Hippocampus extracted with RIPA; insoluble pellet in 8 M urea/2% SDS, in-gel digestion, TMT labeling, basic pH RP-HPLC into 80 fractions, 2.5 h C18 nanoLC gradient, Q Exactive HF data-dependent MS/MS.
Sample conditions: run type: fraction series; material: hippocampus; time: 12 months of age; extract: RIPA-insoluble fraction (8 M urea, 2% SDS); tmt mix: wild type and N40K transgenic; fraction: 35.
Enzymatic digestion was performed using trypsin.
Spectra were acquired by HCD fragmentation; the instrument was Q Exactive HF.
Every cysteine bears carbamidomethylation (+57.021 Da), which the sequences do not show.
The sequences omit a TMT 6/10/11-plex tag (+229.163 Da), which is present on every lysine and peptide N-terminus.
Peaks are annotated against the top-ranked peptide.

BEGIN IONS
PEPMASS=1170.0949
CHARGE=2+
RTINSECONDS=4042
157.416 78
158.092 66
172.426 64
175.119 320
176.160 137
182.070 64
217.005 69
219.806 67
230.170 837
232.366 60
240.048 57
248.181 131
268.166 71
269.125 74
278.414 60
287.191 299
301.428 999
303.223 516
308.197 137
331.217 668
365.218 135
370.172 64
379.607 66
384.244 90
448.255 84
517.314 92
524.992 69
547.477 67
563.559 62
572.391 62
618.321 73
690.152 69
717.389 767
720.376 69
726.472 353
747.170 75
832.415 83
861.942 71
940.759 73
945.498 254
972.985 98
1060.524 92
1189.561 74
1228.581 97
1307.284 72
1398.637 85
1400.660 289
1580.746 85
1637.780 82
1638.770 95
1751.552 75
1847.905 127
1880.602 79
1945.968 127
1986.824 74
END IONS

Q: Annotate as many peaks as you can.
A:
y1 +R	175.119
y5	618.321
y6 +V	717.389
y7 +D	832.415
y8 +I	945.498
y9 +D	1060.524
y10 +E	1189.561
y12 +PN	1400.660
b1 +T	331.217
y1-NH3	158.092
y14-CH4SO	1580.746
y15-CH4SO	1637.780
y17-CH4SO	1847.905
a1	303.223
int(PLG)	268.166
int(PPL)	308.197
int(PPLG)	365.218
whole tag	230.170
y15-CH4SO isotope	1638.770

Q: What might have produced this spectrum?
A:
  TPPLGPM[+15.9949]PNEDIDVSNLER [99%]